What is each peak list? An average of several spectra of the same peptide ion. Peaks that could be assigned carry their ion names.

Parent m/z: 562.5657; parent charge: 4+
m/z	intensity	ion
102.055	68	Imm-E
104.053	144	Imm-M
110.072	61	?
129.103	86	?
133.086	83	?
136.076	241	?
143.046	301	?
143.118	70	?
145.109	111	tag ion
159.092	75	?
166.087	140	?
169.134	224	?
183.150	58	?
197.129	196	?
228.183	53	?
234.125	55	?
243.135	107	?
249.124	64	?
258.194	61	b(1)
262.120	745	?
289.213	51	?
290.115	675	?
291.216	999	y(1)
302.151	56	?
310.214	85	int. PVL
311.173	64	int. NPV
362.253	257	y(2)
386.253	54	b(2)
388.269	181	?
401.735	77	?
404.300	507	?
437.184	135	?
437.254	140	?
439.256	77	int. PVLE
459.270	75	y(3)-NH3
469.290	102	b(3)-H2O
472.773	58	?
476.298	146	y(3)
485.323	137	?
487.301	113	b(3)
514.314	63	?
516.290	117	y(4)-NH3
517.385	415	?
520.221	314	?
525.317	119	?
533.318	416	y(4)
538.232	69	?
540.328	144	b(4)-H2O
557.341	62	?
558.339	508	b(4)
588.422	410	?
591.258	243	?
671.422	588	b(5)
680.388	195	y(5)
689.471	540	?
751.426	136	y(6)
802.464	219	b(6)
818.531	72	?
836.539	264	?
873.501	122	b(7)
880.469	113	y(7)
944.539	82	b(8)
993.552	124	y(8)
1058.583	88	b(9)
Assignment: (itraq4)-IQTAIMAANPVLEAFGNAK(itraq4)
Certainty: 99%
Chemical formula: C95[13C]6H167N25[15N]2O28S; Monoisotopic mass: 2246.2337 Da; Intensity explained: 42%; Cleavages seen: 17 of 18; Protein: Myosin-A (MyoA, Q8IDR3); Position in protein: 220-238; Residues whose order the peaks leave open: P10-V11

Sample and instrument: Sample from Plasmodium falciparum. Frag. method: HCD.